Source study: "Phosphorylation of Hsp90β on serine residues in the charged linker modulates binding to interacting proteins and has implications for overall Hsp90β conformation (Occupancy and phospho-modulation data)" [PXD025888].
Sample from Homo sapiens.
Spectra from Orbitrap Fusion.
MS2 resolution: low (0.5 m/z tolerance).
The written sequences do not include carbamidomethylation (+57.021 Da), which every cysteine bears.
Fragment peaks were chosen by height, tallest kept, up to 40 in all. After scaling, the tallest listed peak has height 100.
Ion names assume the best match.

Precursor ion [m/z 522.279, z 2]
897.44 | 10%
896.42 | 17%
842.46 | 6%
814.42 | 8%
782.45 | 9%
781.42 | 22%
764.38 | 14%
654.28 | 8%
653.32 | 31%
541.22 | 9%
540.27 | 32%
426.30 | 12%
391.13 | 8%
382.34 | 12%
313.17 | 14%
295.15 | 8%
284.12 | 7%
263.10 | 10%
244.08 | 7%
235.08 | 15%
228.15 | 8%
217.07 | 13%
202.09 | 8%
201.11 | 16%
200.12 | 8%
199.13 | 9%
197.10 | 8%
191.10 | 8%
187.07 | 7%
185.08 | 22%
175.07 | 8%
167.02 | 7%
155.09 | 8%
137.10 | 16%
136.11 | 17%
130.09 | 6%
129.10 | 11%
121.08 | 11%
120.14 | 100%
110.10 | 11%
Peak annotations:
185.08 y1 +R[Label:13C(6)15N(4)]
313.17 y2 +Q
426.30 y3 +I
540.27 y4 +N
653.32 y5 +L
781.42 y6 +Q
896.42 y7 +D
263.10 b2 +FD
391.13 b3 +Q
167.02 y1-H2O
295.15 y2-H2O
764.38 y6-NH3
842.46 b7-NH3
235.08 a2
541.22 y4 isotope
654.28 y5 isotope
782.45 y6 isotope
897.44 y7 isotope
Interpretation: FDQLNIQR[Label:13C(6)15N(4)]
Reliability: confident, 99%
Theoretical neutral mass: 1042.5435 Da
Explained intensity: 45%
Cleavages seen: 7 of 7
Source protein: Inositol polyphosphate 5-phosphatase OCRL (OCRL, Q01968)
Position in protein: 450-457
Protein's organism: Homo sapiens
Precursor neutral mass: 1042.543 Da
Residues whose order the peaks leave open: none